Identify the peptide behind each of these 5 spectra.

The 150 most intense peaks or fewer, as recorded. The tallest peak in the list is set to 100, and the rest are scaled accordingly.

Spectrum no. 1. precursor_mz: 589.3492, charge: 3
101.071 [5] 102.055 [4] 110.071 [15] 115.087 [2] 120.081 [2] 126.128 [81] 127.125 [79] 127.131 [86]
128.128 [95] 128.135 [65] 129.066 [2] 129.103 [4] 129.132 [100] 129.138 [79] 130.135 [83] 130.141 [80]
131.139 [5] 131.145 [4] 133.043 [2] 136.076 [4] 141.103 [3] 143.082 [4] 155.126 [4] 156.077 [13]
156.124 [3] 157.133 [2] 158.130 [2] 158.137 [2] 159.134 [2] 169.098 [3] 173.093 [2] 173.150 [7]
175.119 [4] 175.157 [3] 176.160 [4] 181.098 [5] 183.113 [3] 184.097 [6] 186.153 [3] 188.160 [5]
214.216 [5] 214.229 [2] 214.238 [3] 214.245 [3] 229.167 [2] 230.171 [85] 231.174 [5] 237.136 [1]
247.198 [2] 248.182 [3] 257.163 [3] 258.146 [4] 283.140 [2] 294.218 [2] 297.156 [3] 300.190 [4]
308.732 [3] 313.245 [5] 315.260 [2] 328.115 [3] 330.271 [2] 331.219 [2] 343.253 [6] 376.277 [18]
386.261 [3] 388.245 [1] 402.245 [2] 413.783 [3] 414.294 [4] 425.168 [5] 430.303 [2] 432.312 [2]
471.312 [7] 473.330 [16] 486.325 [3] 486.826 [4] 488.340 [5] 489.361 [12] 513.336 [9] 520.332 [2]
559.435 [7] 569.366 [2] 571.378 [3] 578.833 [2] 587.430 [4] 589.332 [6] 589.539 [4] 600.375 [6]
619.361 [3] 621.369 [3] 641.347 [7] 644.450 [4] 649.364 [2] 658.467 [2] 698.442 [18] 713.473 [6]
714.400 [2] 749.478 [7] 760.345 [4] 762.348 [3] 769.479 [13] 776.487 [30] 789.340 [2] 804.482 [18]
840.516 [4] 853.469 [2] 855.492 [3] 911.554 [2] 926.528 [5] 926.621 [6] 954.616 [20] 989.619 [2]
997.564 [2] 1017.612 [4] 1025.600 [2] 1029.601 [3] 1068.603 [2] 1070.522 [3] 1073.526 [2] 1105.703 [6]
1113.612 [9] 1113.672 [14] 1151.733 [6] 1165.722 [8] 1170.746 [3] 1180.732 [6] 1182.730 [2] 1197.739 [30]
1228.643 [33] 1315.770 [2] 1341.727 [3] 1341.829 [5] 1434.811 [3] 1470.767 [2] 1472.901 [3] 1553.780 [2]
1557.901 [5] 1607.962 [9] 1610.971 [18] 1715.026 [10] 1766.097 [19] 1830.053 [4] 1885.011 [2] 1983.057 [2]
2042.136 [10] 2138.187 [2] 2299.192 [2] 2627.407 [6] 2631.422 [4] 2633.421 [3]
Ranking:
1. (+229.16)-IAGQVAAANK(+100.02)K(+229.16)H (confidence 0.85)
Formula: C72[13C]8H134N20[15N]2O22
Monoisotopic mass: 1765.0252 Da
Precursor error: +0.3 ppm
Cleavages seen: 10 of 11
Measured neutral mass: 1765.026 Da
Peak assignments:
m/z 129.132: tag reporter
m/z 128.128: tag reporter
m/z 127.131: tag reporter
m/z 230.171: whole tag
m/z 130.135: tag reporter
m/z 126.128: tag reporter
m/z 130.141: tag reporter
m/z 127.125: tag reporter
m/z 129.138: tag reporter
m/z 128.135: tag reporter
m/z 698.442: b5
m/z 1610.971: b11
m/z 110.071: imm H
m/z 156.077: y1
m/z 769.479: b6
m/z 513.336: y2
m/z 471.312: b3
m/z 343.253: b1
m/z 231.174: whole tag iso1
m/z 101.071: imm Q
m/z 131.139: tag reporter
m/z 926.528: y5
m/z 414.294: b2
m/z 840.516: b7
m/z 131.145: tag reporter
m/z 855.492: y4
m/z 315.260: a1
m/z 997.564: y6
m/z 1068.603: y7
m/z 911.554: b8
m/z 1025.600: b9

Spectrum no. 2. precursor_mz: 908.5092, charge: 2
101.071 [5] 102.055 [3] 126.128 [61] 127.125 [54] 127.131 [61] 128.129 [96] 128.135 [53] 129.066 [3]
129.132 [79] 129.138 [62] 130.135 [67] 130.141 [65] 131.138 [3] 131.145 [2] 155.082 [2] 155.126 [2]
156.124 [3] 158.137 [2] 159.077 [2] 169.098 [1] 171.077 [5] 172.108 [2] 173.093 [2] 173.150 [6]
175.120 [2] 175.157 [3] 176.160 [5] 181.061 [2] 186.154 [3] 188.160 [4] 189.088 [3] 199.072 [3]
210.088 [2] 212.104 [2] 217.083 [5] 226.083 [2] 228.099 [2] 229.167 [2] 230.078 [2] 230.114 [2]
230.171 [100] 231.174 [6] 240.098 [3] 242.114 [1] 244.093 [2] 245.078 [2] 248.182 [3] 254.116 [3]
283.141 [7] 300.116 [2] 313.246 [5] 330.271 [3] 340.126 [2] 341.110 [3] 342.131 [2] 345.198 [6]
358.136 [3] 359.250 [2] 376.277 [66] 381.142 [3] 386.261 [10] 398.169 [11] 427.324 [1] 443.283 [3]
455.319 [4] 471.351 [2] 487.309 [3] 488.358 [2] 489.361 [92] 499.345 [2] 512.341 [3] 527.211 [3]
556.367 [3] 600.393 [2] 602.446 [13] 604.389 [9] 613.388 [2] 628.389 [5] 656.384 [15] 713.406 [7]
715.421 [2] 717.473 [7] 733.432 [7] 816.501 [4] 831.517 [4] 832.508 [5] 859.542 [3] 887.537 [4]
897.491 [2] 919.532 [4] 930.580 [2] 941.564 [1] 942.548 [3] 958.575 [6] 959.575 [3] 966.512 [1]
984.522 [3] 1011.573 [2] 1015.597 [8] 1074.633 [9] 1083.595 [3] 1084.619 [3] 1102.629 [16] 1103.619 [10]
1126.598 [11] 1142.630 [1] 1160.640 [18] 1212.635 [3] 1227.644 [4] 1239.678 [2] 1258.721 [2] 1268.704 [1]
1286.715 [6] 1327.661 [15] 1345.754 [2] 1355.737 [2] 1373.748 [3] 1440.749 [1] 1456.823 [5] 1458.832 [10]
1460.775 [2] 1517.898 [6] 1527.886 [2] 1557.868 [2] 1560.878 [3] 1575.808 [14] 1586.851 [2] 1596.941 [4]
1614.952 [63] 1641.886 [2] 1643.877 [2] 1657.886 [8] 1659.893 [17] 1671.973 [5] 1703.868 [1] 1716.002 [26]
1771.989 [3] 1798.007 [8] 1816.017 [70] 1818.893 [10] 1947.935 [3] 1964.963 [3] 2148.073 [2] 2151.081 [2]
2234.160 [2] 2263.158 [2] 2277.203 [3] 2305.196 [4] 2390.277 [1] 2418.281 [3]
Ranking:
1. (+229.16)-TPK(+100.02)GPSSVEDIK(+229.16) (confidence 0.85)
Formula: C74[13C]8H136N16[15N]2O27
Monoisotopic mass: 1815.0031 Da
Precursor error: +0.4 ppm
Cleavages seen: 8 of 11
Measured neutral mass: 1815.004 Da
Peak assignments:
m/z 230.171: whole tag
m/z 128.129: tag reporter
m/z 489.361: y2
m/z 129.132: tag reporter
m/z 1816.017: parent
m/z 130.135: tag reporter
m/z 376.277: y1
m/z 130.141: tag reporter
m/z 129.138: tag reporter
m/z 126.128: tag reporter
m/z 127.131: tag reporter
m/z 127.125: tag reporter
m/z 128.135: tag reporter
m/z 1160.640: y9
m/z 656.384: b3
m/z 1327.661: b10
m/z 604.389: y3
m/z 713.406: b4
m/z 733.432: y4
m/z 231.174: whole tag iso1
m/z 628.389: a3
m/z 832.508: y5
m/z 919.532: y6
m/z 131.138: tag reporter
m/z 1212.635: b9
m/z 984.522: b7
m/z 1083.595: b8
m/z 102.055: imm E
m/z 471.351: y2-H2O
m/z 131.145: tag reporter
m/z 897.491: b6
m/z 715.421: y4-H2O
m/z 359.250: y1-NH3
m/z 1440.749: b11
m/z 242.114: internal GPS
m/z 966.512: b7-H2O
m/z 1142.630: y9-H2O

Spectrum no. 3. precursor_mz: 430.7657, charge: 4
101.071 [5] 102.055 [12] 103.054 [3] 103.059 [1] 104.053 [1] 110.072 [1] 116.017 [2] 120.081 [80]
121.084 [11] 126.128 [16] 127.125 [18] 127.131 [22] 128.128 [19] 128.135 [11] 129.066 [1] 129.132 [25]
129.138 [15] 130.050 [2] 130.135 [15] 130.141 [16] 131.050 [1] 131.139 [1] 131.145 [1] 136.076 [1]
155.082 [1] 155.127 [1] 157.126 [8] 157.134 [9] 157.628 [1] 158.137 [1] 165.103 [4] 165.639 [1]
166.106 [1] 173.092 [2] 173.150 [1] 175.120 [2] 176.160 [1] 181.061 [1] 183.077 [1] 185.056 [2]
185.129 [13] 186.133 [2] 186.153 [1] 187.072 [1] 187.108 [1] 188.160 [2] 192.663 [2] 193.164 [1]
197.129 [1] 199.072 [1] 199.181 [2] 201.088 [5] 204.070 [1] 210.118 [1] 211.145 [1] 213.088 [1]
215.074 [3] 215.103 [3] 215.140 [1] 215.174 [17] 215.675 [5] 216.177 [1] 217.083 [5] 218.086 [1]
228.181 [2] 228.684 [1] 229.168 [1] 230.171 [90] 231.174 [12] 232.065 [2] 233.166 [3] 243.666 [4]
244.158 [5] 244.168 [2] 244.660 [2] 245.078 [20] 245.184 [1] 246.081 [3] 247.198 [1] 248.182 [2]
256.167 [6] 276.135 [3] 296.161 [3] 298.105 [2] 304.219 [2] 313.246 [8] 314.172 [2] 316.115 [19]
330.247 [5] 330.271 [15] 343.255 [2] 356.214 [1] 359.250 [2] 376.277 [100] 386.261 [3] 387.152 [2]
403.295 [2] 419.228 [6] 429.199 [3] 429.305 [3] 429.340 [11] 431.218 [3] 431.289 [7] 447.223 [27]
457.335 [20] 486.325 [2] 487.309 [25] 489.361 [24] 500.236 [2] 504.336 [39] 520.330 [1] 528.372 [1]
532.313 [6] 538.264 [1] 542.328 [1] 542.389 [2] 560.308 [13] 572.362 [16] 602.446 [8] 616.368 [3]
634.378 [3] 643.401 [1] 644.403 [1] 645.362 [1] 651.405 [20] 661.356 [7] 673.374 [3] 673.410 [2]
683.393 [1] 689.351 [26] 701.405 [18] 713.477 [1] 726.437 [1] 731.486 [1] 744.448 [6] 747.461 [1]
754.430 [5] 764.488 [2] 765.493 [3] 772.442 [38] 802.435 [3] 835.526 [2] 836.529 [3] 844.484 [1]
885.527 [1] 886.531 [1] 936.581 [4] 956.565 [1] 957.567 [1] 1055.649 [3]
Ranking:
1. K(+229.16)VDEAIALFQK(+229.16) (confidence 0.90)
2. (+229.16)-KVDEAIALFQK(+229.16) (confidence 0.05)
Same sequence; the site is what is uncertain.
Formula: C74[13C]8H136N16[15N]2O21
Monoisotopic mass: 1719.0337 Da
Precursor error: +0.0 ppm
Cleavages seen: 9 of 10
Measured neutral mass: 1719.034 Da
Peak assignments, taking the likeliest candidate:
m/z 376.277: y1
m/z 230.171: whole tag
m/z 120.081: imm F
m/z 504.336: y2
m/z 772.442: b5
m/z 129.132: tag reporter
m/z 487.309: y2-NH3
m/z 127.131: tag reporter
m/z 651.405: y3
m/z 245.078: internal DE
m/z 457.335: b2
m/z 128.128: tag reporter
m/z 316.115: internal DEA
m/z 701.405: b4
m/z 127.125: tag reporter
m/z 126.128: tag reporter
m/z 130.141: tag reporter
m/z 572.362: b3
m/z 330.271: a1
m/z 130.135: tag reporter
m/z 129.138: tag reporter
m/z 185.129: internal AI
m/z 102.055: imm E
m/z 231.174: whole tag iso1
m/z 128.135: tag reporter
m/z 121.084: imm F iso1
m/z 157.134: internal AI-CO
m/z 256.167: internal AIA
m/z 744.448: a5
m/z 201.088: internal EA
m/z 217.083: internal DE-CO
m/z 754.430: b5-H2O
m/z 101.071: imm Q
m/z 244.158: y2-NH3²⁺
m/z 634.378: y3-NH3
m/z 296.161: internal EAI-H2O
m/z 215.103: internal VD
m/z 246.081: internal DE iso1
m/z 429.199: internal DEAI
m/z 276.135: internal FQ
m/z 673.410: a4
m/z 244.660: y2-NH3²⁺ iso1
m/z 314.172: internal EAI
m/z 486.325: y2-H2O
m/z 764.488: y4
m/z 173.092: internal EA-CO
m/z 835.526: y5
m/z 359.250: y1-NH3
m/z 298.105: internal DEA-H2O
m/z 186.133: internal AI iso1
m/z 131.139: tag reporter
m/z 957.567: b7 iso1
m/z 158.137: internal AI-CO iso1
m/z 956.565: b7
m/z 229.168: b2²⁺
m/z 683.393: b4-H2O
m/z 183.077: internal EA-H2O
m/z 131.145: tag reporter
m/z 885.527: b6
m/z 187.108: internal VD-CO
m/z 103.059: imm E iso1
m/z 218.086: internal DE-CO iso1
m/z 747.461: y4-NH3

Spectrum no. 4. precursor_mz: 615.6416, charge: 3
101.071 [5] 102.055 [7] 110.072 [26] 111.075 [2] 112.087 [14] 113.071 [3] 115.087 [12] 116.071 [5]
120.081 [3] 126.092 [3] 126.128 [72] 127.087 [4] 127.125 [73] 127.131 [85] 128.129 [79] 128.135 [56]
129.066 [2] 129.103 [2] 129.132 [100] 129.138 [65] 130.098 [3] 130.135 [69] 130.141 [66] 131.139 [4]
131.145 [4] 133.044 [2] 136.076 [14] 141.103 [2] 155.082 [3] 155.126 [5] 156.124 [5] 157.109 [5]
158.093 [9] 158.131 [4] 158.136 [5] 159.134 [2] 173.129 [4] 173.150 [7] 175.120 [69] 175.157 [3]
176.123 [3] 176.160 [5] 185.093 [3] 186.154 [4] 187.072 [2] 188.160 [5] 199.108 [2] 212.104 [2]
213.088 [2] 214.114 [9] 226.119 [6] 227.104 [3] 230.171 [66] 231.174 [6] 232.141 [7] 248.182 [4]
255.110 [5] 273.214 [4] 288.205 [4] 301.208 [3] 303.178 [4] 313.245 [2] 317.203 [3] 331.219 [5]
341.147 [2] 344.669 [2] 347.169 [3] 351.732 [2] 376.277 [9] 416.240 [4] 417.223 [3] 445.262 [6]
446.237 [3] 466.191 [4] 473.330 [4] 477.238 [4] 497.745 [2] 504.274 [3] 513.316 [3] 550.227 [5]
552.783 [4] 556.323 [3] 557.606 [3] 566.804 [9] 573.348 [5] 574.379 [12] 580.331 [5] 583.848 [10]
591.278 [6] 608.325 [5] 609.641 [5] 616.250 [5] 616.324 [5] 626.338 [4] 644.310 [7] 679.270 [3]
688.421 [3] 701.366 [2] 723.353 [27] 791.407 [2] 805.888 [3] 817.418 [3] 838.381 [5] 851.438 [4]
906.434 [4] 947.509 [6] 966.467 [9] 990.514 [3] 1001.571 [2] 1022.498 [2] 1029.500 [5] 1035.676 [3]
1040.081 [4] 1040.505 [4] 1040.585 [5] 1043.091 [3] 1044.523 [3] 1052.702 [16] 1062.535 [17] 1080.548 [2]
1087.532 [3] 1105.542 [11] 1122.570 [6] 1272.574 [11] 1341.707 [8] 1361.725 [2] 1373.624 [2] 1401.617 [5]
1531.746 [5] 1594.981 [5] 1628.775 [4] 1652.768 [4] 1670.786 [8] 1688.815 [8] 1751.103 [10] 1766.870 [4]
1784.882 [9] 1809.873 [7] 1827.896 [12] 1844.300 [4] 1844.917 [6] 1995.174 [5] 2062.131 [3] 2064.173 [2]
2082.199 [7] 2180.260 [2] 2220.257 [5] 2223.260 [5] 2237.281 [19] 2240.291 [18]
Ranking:
1. (+229.16)-TNYN(+0.98)DRYDEIRR (confidence 0.99)
Formula: C75[13C]4H122N23[15N]O27
Monoisotopic mass: 1843.9016 Da
Precursor error: +0.8 ppm
Cleavages seen: 9 of 11
Measured neutral mass: 1843.903 Da
Peak assignments:
m/z 129.132: tag reporter
m/z 127.131: tag reporter
m/z 128.129: tag reporter
m/z 127.125: tag reporter
m/z 126.128: tag reporter
m/z 175.120: y1
m/z 130.135: tag reporter
m/z 130.141: tag reporter
m/z 230.171: whole tag
m/z 129.138: tag reporter
m/z 128.135: tag reporter
m/z 723.353: b4
m/z 136.076: imm Y
m/z 112.087: imm R-NH3
m/z 1105.542: y8-NH3
m/z 1272.574: b8
m/z 158.093: y1-NH3
m/z 102.055: imm E
m/z 445.262: b2
m/z 231.174: whole tag iso1
m/z 1844.917: parent
m/z 1122.570: y8
m/z 331.219: b1
m/z 608.325: b3
m/z 157.109: y1-H2O
m/z 573.348: y4
m/z 550.227: internal YN(+0.98)DR
m/z 838.381: b5
m/z 609.641: parent-H2O³⁺
m/z 1401.617: b9
m/z 580.331: a3
m/z 131.139: tag reporter
m/z 851.438: y6
m/z 552.783: y8-H2O²⁺
m/z 131.145: tag reporter
m/z 990.514: y7-NH3
m/z 504.274: y7²⁺
m/z 176.123: y1 iso1
m/z 417.223: y6-H2O²⁺
m/z 556.323: y4-NH3
m/z 1373.624: a9
m/z 497.745: b6²⁺

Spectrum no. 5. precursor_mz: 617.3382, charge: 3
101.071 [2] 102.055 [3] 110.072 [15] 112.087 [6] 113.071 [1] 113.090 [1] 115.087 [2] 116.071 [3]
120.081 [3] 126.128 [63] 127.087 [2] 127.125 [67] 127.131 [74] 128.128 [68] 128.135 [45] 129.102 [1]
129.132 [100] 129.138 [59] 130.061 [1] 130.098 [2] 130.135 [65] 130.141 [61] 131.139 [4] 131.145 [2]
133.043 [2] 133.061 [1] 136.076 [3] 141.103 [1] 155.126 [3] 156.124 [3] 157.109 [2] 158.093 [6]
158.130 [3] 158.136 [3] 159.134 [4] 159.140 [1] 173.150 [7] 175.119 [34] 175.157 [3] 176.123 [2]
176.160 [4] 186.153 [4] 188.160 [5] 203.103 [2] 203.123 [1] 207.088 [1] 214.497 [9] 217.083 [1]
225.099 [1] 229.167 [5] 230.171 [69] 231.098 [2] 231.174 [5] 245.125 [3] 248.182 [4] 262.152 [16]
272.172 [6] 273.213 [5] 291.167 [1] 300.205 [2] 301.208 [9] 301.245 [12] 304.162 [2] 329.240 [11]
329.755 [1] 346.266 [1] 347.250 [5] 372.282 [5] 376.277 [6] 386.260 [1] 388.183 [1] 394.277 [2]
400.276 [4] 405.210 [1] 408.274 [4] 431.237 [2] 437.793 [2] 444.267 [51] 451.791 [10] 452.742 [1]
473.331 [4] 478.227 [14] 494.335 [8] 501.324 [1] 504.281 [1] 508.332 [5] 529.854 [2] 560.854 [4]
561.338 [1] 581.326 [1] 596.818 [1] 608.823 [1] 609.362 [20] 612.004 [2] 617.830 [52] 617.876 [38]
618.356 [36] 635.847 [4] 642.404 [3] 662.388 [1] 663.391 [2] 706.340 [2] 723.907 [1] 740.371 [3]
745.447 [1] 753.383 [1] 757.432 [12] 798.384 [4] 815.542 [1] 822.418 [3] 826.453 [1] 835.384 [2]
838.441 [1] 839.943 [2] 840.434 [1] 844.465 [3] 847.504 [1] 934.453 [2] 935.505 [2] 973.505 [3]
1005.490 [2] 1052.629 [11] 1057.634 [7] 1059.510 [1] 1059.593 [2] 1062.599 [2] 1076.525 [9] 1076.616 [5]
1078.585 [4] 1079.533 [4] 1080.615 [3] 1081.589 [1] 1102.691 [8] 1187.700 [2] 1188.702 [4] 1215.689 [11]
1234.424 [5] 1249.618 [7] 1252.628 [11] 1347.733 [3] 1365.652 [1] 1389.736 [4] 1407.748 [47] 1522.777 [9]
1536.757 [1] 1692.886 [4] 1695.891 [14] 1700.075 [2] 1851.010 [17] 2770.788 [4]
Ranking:
1. (+229.16)-VN(+0.98)HNK(+229.16)YMVTER (confidence 0.99)
Formula: C75[13C]8H134N20[15N]2O23S
Monoisotopic mass: 1848.9922 Da
Precursor error: +0.3 ppm
Cleavages seen: 9 of 10
Measured neutral mass: 1848.993 Da
Peak assignments:
m/z 129.132: tag reporter
m/z 127.131: tag reporter
m/z 230.171: whole tag
m/z 128.128: tag reporter
m/z 127.125: tag reporter
m/z 130.135: tag reporter
m/z 126.128: tag reporter
m/z 130.141: tag reporter
m/z 129.138: tag reporter
m/z 444.267: b2
m/z 128.135: tag reporter
m/z 175.119: y1
m/z 110.072: imm H
m/z 301.245: a1
m/z 329.240: b1
m/z 1052.629: b5
m/z 1215.689: b6
m/z 112.087: imm R-NH3
m/z 158.093: y1-NH3
m/z 231.174: whole tag iso1
m/z 131.139: tag reporter
m/z 798.384: y6
m/z 102.055: imm E
m/z 136.076: imm Y
m/z 176.123: y1 iso1
m/z 131.145: tag reporter
m/z 1187.700: a6
m/z 304.162: y2
m/z 157.109: y1-H2O
m/z 388.183: y3-NH3
m/z 291.167: b3²⁺
m/z 405.210: y3
m/z 504.281: y4
m/z 581.326: b3
m/z 113.090: imm R-NH3 iso1

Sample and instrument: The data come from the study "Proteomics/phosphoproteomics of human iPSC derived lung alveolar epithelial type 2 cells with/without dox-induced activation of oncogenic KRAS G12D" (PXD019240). Origin (species): Homo sapiens. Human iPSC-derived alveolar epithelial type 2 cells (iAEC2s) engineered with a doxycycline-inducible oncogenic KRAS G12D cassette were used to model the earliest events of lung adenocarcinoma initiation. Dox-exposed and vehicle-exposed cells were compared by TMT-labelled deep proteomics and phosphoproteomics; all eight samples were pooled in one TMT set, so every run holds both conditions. Proteins were digested with trypsin. Acquisition instrument: Q Exactive HF-X. Note that fragments of known charge are reported as if singly charged.